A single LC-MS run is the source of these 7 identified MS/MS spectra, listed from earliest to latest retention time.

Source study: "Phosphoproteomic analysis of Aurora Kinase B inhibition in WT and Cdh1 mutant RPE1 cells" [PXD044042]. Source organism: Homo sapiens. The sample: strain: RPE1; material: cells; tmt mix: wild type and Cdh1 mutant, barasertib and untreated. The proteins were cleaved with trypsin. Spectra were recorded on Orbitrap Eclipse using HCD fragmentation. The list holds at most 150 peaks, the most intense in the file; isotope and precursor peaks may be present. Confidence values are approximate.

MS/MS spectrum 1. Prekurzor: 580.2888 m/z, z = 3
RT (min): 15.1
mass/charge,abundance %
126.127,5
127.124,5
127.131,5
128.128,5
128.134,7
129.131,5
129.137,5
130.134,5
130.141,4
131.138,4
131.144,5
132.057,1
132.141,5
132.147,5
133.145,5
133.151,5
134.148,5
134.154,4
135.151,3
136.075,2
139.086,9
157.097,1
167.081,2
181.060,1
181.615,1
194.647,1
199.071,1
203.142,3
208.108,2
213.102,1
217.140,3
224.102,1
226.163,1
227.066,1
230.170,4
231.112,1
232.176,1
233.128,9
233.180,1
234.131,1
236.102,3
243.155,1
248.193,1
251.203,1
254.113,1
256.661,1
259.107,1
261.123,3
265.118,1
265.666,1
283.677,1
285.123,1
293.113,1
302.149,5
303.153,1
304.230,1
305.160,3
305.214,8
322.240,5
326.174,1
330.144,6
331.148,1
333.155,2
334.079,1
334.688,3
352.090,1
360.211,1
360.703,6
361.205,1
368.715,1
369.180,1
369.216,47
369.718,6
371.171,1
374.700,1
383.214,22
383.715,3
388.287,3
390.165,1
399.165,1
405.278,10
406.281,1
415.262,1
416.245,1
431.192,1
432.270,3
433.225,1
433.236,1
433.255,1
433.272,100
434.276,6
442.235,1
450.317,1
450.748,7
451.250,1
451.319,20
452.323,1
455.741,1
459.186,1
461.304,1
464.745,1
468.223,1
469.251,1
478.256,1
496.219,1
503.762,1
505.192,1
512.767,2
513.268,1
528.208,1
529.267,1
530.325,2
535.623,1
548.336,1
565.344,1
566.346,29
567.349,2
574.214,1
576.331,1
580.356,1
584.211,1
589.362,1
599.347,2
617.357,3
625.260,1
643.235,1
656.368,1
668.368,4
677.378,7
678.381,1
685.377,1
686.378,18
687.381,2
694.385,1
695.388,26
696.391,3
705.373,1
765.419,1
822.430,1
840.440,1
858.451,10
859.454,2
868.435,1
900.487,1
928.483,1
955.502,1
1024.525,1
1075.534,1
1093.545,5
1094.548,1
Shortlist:
#1 (tmtpro)-QPSS(ph)PYEDK(tmtpro)	99%
Error: -1.5 ppm
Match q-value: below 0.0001
Peak labels: reporter ion at 126.127; reporter ion at 127.124; reporter ion at 127.131; reporter ion at 128.128; reporter ion at 128.134; reporter ion at 129.131; reporter ion at 129.137; reporter ion at 130.134; reporter ion at 130.141; reporter ion at 131.138; reporter ion at 131.144; reporter ion at 132.141; reporter ion at 132.147; reporter ion at 133.145; reporter ion at 133.151; reporter ion at 134.148; reporter ion at 134.154; reporter ion at 135.151; immonium Y at 136.075; y1^2 at 226.163; PY-CO internal at 233.128; PY-CO internal+i at 234.131; PY internal at 261.123; YE-CO internal at 265.118; y2^2 at 283.677; YE internal at 293.113; tag ion at 305.214; PSS(ph)-H2O internal at 334.079; PSS(ph) internal at 352.090; PYE internal at 390.165; a1 at 405.278; a1+i at 406.281; b1 at 433.272; b1+i at 434.276; y1 at 451.319; y1+i at 452.323; y5-H2O^2 at 469.251; y5^2 at 478.256; PYED internal at 505.192; y6-H3PO4^2 at 512.767; y6-H3PO4^2+i at 513.268; b2 at 530.325; y2-H2O at 548.336; y2 at 566.346; y2+i at 567.349; a3 at 589.362; b3-H2O at 599.347; b3 at 617.357; y3-H2O at 677.378; y3-H2O+i at 678.381; b4-H3PO4 at 686.378; b4-H3PO4+i at 687.381; y3 at 695.388; y3+i at 696.391; y4-H2O at 840.440; y4 at 858.451; y4+i at 859.454; y5 at 955.502; y6-H3PO4 at 1024.525; b7-H3PO4 at 1075.534

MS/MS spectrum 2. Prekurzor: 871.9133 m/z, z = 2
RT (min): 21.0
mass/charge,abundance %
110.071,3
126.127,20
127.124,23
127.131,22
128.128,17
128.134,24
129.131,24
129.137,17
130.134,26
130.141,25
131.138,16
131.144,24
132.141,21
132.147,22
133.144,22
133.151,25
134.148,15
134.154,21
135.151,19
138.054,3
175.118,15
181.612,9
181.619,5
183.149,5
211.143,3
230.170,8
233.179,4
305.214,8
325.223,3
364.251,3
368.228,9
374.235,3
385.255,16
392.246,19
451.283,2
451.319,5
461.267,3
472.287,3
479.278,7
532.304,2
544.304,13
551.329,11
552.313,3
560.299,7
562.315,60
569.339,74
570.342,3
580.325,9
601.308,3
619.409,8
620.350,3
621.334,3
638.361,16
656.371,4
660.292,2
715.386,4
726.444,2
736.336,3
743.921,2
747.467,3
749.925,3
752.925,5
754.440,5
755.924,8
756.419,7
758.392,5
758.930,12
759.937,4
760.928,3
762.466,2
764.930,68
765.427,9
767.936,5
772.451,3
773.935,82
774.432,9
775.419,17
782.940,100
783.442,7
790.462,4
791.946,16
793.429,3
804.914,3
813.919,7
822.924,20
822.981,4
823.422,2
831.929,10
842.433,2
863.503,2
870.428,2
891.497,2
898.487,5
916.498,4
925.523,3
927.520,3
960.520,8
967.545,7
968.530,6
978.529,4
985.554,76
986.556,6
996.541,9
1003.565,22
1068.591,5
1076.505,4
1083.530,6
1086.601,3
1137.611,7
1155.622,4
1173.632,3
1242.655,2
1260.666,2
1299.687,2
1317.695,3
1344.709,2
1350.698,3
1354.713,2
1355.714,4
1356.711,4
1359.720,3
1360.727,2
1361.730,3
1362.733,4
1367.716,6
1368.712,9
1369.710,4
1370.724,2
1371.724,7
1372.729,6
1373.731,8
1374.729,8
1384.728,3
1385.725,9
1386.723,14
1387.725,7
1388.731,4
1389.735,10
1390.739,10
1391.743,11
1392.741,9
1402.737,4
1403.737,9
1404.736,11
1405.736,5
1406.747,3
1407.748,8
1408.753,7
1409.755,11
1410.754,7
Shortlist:
#1 (tmtpro)-SST(ph)PLHS(ph)PSPIR	90%
#2 (tmtpro)-SS(ph)TPLHS(ph)PSPIR	5%
The site of the modification is ambiguous.
Error: -0.3 ppm
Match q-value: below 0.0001
Peak labels (first sequence): immonium H at 110.071; reporter ion at 126.127; reporter ion at 127.124; reporter ion at 127.131; reporter ion at 128.128; reporter ion at 128.134; reporter ion at 129.131; reporter ion at 129.137; reporter ion at 130.134; reporter ion at 130.141; reporter ion at 131.138; reporter ion at 131.144; reporter ion at 132.141; reporter ion at 132.147; reporter ion at 133.144; reporter ion at 133.151; reporter ion at 134.148; reporter ion at 134.154; reporter ion at 135.151; y1 at 175.118; tag ion at 305.214; a1 at 364.251; y3-NH3 at 368.228; y3 at 385.255; b1 at 392.246; a2 at 451.283; b2-H2O at 461.267; y4 at 472.287; b2 at 479.278; y5-H2O at 551.329; y5-NH3 at 552.313; b3-H3PO4 at 562.315; y5 at 569.339; y5+i at 570.342; y6-H3PO4 at 638.361; b3 at 660.292; y6 at 736.336; b5-H3PO4 at 772.451; y7-H3PO4 at 775.419; precursor-H3PO4^2 at 822.924; precursor-H3PO4^2+i at 823.422; y9-H3PO4 at 985.554; y9-H3PO4+i at 986.556; b7-H3PO4 at 1076.505; y9 at 1083.530

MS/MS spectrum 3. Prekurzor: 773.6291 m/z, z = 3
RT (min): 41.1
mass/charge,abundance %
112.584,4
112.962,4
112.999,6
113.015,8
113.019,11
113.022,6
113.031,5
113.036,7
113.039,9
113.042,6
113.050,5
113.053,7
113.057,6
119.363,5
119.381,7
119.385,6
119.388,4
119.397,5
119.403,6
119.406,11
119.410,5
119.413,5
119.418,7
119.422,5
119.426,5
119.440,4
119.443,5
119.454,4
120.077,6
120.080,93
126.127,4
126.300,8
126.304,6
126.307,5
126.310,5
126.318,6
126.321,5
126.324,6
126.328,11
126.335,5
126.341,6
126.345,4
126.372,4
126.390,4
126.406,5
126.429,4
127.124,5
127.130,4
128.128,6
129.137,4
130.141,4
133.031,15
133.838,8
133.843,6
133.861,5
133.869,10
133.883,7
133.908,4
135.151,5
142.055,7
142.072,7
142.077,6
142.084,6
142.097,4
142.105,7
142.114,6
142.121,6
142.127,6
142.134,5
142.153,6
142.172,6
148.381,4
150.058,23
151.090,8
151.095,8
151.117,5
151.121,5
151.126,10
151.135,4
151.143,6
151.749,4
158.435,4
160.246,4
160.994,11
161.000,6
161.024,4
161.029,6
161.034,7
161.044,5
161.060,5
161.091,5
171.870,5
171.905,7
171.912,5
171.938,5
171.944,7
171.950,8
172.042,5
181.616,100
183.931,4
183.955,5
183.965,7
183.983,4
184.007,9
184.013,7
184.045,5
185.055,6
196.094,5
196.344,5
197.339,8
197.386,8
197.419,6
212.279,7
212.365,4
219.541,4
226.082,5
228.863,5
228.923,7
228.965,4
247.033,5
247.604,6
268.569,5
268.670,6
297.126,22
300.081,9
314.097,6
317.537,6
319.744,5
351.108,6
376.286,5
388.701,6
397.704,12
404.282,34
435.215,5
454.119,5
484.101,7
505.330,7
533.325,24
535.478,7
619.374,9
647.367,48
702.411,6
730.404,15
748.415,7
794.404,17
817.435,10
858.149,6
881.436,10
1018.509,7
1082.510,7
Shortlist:
#1 (tmtpro)-VENM(ox)SSNQDGNDS(ph)DEFM	85%
#2 (tmtpro)-VENM(ox)SS(ph)NQDGNDSDEFM	15%
The site of the modification is ambiguous.
Error: -1.0 ppm
Peak labels (first sequence): immonium F at 120.080; reporter ion at 126.127; reporter ion at 127.124; reporter ion at 127.130; reporter ion at 128.128; reporter ion at 129.137; reporter ion at 130.141; reporter ion at 135.151; y1 at 150.058; y2 at 297.126; a1 at 376.286; b1 at 404.282; a2 at 505.330; b2 at 533.325; a3 at 619.374; b3 at 647.367; b4-CH4SO at 730.404; b4 at 794.404; b5-CH4SO at 817.435; b5 at 881.436; b7-CH4SO at 1018.509; b7 at 1082.510

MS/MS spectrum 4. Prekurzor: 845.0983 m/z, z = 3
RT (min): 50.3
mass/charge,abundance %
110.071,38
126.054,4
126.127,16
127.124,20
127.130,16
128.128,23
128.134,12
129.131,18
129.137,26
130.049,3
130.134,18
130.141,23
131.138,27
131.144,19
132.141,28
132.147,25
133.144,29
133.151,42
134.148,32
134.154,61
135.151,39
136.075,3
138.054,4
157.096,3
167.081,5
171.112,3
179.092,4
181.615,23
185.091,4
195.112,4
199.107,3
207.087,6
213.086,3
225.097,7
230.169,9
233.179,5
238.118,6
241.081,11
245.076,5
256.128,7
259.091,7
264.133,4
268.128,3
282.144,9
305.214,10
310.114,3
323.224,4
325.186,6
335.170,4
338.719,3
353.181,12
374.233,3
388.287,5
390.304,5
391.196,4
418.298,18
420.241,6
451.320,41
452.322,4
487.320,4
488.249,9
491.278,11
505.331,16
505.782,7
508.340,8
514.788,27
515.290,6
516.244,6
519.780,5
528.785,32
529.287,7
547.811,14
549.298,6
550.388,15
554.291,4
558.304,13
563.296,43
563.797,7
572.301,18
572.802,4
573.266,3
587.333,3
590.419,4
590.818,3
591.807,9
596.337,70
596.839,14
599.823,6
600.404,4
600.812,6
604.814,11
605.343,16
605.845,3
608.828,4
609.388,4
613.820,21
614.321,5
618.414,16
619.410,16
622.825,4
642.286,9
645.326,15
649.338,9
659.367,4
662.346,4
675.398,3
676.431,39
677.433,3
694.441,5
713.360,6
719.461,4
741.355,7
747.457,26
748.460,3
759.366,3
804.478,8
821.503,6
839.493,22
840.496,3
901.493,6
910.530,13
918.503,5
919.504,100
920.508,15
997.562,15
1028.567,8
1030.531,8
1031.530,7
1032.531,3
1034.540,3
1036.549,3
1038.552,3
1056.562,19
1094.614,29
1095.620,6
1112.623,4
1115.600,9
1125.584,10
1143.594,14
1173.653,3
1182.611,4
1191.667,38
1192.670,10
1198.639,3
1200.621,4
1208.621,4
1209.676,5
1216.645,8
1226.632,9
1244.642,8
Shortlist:
#1 (tmtpro)-LSLEGDHSTPPSAYGS(ph)VK(tmtpro)	99%
Error: -1.1 ppm
Peak labels: immonium H at 110.071; reporter ion at 126.127; reporter ion at 127.124; reporter ion at 127.130; reporter ion at 128.128; reporter ion at 128.134; reporter ion at 129.131; reporter ion at 129.137; reporter ion at 130.134; reporter ion at 130.141; reporter ion at 131.138; reporter ion at 131.144; reporter ion at 132.141; reporter ion at 132.147; reporter ion at 133.144; reporter ion at 133.151; reporter ion at 134.148; reporter ion at 134.154; reporter ion at 135.151; immonium Y at 136.075; PS-CO internal at 157.096; PS-H2O internal at 167.081; TP-CO internal at 171.112; PS internal at 185.091; PP internal at 195.112; TP internal at 199.107; HS-H2O internal at 207.087; HS internal at 225.097; PSA-H2O internal at 238.118; PSA internal at 256.128; PPS-H2O internal at 264.133; PPS internal at 282.144; tag ion at 305.214; GDH internal at 310.114; y4-H3PO4^2 at 338.719; PPSA internal at 353.181; a1 at 390.304; b1 at 418.298; y1 at 451.320; y1+i at 452.322; b2-H2O at 487.320; b2 at 505.331; PPSAY internal at 516.244; b7-H2O^2 at 519.780; b7^2 at 528.785; b7^2+i at 529.287; y8-H3PO4^2 at 547.811; y2 at 550.388; b8-H2O^2 at 563.296; b8-H2O^2+i at 563.797; b8^2 at 572.301; b8^2+i at 572.802; PPSAYG internal at 573.266; a3 at 590.419; y9-H3PO4^2 at 596.337; y9-H3PO4^2+i at 596.839; b3-H2O at 600.404; b9-H2O^2 at 613.820; b9-H2O^2+i at 614.321; b3 at 618.414; y3-H3PO4 at 619.410; b9^2 at 622.825; y9^2 at 645.326; b10-H2O^2 at 662.346; y4-H3PO4 at 676.431; y4-H3PO4+i at 677.433; a4 at 719.461; b4 at 747.457; b4+i at 748.460; b5 at 804.478; y5-H3PO4 at 839.493; y5-H3PO4+i at 840.496; b6-H2O at 901.493; y6-H3PO4 at 910.530; b6 at 919.504; b6+i at 920.508; y7-H3PO4 at 997.562; a7 at 1028.567; b7-H2O at 1038.552; b7 at 1056.562; y8-H3PO4 at 1094.614; y8-H3PO4+i at 1095.620; a8 at 1115.600; b8-H2O at 1125.584; b8 at 1143.594; y9-H3PO4 at 1191.667; y9-H3PO4+i at 1192.670; a9 at 1216.645; b9-H2O at 1226.632; b9 at 1244.642

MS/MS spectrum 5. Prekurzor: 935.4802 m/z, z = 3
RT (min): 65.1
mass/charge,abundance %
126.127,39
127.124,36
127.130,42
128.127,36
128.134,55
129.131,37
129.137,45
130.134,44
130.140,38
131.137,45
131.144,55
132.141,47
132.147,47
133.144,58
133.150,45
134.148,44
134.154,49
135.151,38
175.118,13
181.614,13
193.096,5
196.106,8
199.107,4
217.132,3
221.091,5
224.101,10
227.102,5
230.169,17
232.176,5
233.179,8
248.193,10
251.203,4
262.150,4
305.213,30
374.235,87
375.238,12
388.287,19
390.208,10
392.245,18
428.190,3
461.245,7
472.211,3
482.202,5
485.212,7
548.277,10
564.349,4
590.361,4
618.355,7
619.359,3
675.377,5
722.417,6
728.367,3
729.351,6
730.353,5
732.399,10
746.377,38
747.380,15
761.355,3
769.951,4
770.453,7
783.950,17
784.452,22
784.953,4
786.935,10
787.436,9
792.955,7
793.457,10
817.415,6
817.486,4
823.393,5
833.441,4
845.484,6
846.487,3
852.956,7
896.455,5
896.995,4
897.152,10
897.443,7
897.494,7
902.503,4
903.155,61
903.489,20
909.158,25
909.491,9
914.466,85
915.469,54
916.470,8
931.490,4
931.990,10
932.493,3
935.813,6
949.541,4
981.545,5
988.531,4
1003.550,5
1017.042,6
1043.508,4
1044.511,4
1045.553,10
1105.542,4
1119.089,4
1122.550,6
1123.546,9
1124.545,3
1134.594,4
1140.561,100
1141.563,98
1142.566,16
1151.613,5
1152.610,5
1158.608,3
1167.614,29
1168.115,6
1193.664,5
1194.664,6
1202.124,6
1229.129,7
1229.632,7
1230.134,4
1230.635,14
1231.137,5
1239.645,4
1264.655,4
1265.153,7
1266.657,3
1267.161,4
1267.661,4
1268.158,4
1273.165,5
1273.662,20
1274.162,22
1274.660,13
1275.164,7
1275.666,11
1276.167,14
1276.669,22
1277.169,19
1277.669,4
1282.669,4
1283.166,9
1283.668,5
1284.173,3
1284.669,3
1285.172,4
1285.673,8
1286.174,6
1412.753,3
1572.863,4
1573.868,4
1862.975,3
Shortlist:
#1 (tmtpro)-S(ph)PFGGLGTMK(tmtpro)PEPAPTSAGASR	99%
Error: -1.3 ppm
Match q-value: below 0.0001
Peak labels: reporter ion at 126.127; reporter ion at 127.124; reporter ion at 127.130; reporter ion at 128.127; reporter ion at 128.134; reporter ion at 129.131; reporter ion at 129.137; reporter ion at 130.134; reporter ion at 130.140; reporter ion at 131.137; reporter ion at 131.144; reporter ion at 132.141; reporter ion at 132.147; reporter ion at 133.144; reporter ion at 133.150; reporter ion at 134.148; reporter ion at 134.154; reporter ion at 135.151; y1 at 175.118; y2 at 262.150; tag ion at 305.213; y4 at 390.208; y5 at 461.245; b1 at 472.211; y6 at 548.277; b3-H3PO4 at 618.355; b3-H3PO4+i at 619.359; b4-H3PO4 at 675.377; GTMK(tmtpro) internal at 722.417; y8-H2O at 728.367; y8-NH3 at 729.351; y8-NH3+i at 730.353; b5-H3PO4 at 732.399; y8 at 746.377; y8+i at 747.380; b10-H3PO4^2 at 783.950; b10-H3PO4^2+i at 784.452; b10-H3PO4^2+2i at 784.953; y13^2 at 786.935; y13^2+i at 787.436; y9 at 817.415; b6-H3PO4 at 845.484; b6-H3PO4+i at 846.487; y10-H2O at 896.455; b12-H3PO4^2 at 896.995; y10-NH3 at 897.443; b12-H3PO4^2+i at 897.494; b7-H3PO4 at 902.503; y10 at 914.466; y10+i at 915.469; y10+2i at 916.470; y16^2 at 931.490; b8-H3PO4 at 1003.550; y11 at 1043.508; y11+i at 1044.511; y12-H2O at 1122.550; b9-H3PO4 at 1134.594; y12 at 1140.561; y12+i at 1141.563; y12+2i at 1142.566; y21-NH3^2 at 1158.608; y13 at 1572.863; y13+i at 1573.868

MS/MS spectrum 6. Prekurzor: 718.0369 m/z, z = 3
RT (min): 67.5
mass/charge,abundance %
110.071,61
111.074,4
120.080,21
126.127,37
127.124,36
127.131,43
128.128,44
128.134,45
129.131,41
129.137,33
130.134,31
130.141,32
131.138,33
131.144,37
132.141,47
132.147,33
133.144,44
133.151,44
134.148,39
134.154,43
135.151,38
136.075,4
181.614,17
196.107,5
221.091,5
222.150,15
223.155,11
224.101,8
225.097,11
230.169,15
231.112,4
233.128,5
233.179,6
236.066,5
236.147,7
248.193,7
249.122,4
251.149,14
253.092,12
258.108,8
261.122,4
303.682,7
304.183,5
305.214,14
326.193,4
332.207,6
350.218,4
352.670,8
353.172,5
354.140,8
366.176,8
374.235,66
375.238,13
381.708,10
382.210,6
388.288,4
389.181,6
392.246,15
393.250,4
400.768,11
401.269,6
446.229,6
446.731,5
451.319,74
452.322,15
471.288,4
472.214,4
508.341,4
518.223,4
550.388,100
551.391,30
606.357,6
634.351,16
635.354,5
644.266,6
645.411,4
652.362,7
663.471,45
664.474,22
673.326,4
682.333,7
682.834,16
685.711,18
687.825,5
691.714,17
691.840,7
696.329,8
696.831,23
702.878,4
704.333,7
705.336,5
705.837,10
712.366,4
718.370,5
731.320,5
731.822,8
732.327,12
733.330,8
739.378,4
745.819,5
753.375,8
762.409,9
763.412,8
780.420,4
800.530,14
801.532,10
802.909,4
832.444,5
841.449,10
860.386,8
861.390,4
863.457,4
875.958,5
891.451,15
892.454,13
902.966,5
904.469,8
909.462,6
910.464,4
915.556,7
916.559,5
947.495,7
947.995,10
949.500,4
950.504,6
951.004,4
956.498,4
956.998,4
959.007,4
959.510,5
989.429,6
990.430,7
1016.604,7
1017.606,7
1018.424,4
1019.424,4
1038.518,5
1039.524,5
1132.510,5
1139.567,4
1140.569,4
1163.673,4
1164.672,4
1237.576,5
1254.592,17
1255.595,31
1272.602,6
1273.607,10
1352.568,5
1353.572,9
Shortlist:
#1 (tmtpro)-S(ph)PYQEFTDHLVK(tmtpro)	99%
Error: -0.5 ppm
Peak labels: immonium H at 110.071; immonium H+i at 111.074; immonium F at 120.080; reporter ion at 126.127; reporter ion at 127.124; reporter ion at 127.131; reporter ion at 128.128; reporter ion at 128.134; reporter ion at 129.131; reporter ion at 129.137; reporter ion at 130.134; reporter ion at 130.141; reporter ion at 131.138; reporter ion at 131.144; reporter ion at 132.141; reporter ion at 132.147; reporter ion at 133.144; reporter ion at 133.151; reporter ion at 134.148; reporter ion at 134.154; reporter ion at 135.151; immonium Y at 136.075; HL-CO internal at 223.155; DH-CO internal at 225.097; FT-H2O internal at 231.112; PY-CO internal at 233.128; FT internal at 249.122; HL internal at 251.149; DH internal at 253.092; QE internal at 258.108; PY internal at 261.122; tag ion at 305.214; HLV internal at 350.218; TDH internal at 354.140; DHL internal at 366.176; PYQ internal at 389.181; y4^2 at 400.768; y4^2+i at 401.269; y1 at 451.319; y1+i at 452.322; b2-H3PO4 at 471.288; b1 at 472.214; PYQE internal at 518.223; y2 at 550.388; y2+i at 551.391; b3-H3PO4 at 634.351; b3-H3PO4+i at 635.354; y3 at 663.471; y3+i at 664.474; b9-H3PO4^2 at 696.329; a3 at 704.333; a3+i at 705.336; precursor-NH3^3 at 712.366; b3 at 732.327; b3+i at 733.330; b4-H3PO4 at 762.409; b4-H3PO4+i at 763.412; y4 at 800.530; y4+i at 801.532; b4 at 860.386; b4+i at 861.390; b5-H3PO4 at 891.451; b5-H3PO4+i at 892.454; y5 at 915.556; y5+i at 916.559; b5 at 989.429; y6 at 1016.604; y6+i at 1017.606; b6-H3PO4 at 1038.518; b6-H3PO4+i at 1039.524; b7-H3PO4 at 1139.567; b7-H3PO4+i at 1140.569; y7 at 1163.673; y7+i at 1164.672; b8-H3PO4 at 1254.592; b8 at 1352.568

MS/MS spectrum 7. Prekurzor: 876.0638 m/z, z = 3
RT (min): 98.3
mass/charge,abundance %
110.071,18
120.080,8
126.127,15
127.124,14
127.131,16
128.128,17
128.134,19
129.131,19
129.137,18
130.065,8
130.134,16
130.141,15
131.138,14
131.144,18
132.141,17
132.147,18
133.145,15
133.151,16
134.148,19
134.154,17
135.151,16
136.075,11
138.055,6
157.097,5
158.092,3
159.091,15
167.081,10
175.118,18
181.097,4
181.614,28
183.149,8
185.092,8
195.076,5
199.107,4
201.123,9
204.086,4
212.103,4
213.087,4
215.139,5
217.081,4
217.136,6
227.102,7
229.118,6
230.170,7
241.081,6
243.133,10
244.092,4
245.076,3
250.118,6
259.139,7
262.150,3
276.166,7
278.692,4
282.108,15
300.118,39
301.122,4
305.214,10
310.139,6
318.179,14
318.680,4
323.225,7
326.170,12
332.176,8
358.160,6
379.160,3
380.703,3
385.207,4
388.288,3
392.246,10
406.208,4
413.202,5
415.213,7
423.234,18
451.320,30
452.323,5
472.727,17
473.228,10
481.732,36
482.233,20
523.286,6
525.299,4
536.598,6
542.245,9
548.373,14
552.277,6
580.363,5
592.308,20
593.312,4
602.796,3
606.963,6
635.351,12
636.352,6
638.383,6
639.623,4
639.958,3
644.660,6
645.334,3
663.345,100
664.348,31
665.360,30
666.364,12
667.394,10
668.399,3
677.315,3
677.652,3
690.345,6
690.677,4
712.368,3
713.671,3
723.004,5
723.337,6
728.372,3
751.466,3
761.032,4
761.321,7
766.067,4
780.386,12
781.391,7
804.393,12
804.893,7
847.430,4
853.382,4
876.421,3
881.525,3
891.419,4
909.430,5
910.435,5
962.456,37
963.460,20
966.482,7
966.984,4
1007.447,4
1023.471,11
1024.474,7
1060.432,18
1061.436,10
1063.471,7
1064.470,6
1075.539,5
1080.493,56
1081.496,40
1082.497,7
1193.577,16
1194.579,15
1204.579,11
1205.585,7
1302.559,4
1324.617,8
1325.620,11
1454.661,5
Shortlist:
#1 (tmtpro)-SMS(ph)APSDLEMIGNEDLEFTR	99%
Error: +1.2 ppm
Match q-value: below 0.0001
Peak labels: immonium F at 120.080; reporter ion at 126.127; reporter ion at 127.124; reporter ion at 127.131; reporter ion at 128.128; reporter ion at 128.134; reporter ion at 129.131; reporter ion at 129.137; reporter ion at 130.134; reporter ion at 130.141; reporter ion at 131.138; reporter ion at 131.144; reporter ion at 132.141; reporter ion at 132.147; reporter ion at 133.145; reporter ion at 133.151; reporter ion at 134.148; reporter ion at 134.154; reporter ion at 135.151; PS-CO internal at 157.097; y1-NH3 at 158.092; PS-H2O internal at 167.081; y1 at 175.118; PS internal at 185.092; DL-CO internal at 201.123; LE-CO internal at 215.139; ED-CO internal at 217.081; DL internal at 229.118; LE internal at 243.133; NE internal at 244.092; ED internal at 245.076; y2-NH3 at 259.139; y2 at 276.166; PSD-H2O internal at 282.108; PSD internal at 300.118; PSD internal+i at 301.122; tag ion at 305.214; DLE internal at 358.160; b1 at 392.246; y3-NH3 at 406.208; PSDL internal at 413.202; y3 at 423.234; b2 at 523.286; PSDLE internal at 542.245; y4 at 552.277; b3-H3PO4 at 592.308; b3-H3PO4+i at 593.312; b4-H3PO4 at 663.345; b4-H3PO4+i at 664.348; y5 at 665.360; y5+i at 666.364; b4 at 761.321; y6 at 780.386; y6+i at 781.391; b6-H3PO4 at 847.430; y7-H2O at 891.419; y7 at 909.430; y7+i at 910.435; b7-H3PO4 at 962.456; b7-H3PO4+i at 963.460; y8 at 1023.471; y8+i at 1024.474; b7 at 1060.432; b7+i at 1061.436; y9-NH3 at 1063.471; y9-NH3+i at 1064.470; b8-H3PO4 at 1075.539; y9 at 1080.493; y9+i at 1081.496; y9+2i at 1082.497; y10 at 1193.577; y10+i at 1194.579; b9-H3PO4 at 1204.579; b9-H3PO4+i at 1205.585; b9 at 1302.559; y11 at 1324.617; y11+i at 1325.620